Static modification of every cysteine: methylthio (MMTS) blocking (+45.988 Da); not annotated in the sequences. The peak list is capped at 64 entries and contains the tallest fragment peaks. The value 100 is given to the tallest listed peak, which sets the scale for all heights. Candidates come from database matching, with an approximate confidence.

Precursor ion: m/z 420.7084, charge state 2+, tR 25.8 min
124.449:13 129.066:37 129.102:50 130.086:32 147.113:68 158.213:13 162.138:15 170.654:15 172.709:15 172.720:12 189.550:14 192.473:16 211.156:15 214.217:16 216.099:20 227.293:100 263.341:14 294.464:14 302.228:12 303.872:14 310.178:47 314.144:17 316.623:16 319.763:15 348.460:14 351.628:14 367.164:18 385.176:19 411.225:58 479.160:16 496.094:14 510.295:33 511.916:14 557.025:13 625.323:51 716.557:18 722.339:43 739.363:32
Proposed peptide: TNDVTYK
Reliability: very high, 99%
Theoretical neutral mass: 839.4025 Da
Mass error: -0.3 ppm
Bonds covered: 6 of 6
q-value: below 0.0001
Order not shown by the fragments: none
What each peak is:
147.113: y1
310.178: y2
411.225: y3
510.295: y4
625.323: y5
739.363: y6
216.099: b2
129.102: y1-H2O
130.086: y1-NH3
722.339: y6-NH3

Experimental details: The biological material was derived from Arabidopsis thaliana. Conditions of this sample: strain: Col-0; material: seedlings, 7-day-old; extract: streptavidin pull-down of biotinylated proteins, on-bead trypsin digest. The protein sample was treated with trypsin for digestion. Instrument used: Orbitrap Exploris 480. Fragmentation used: HCD.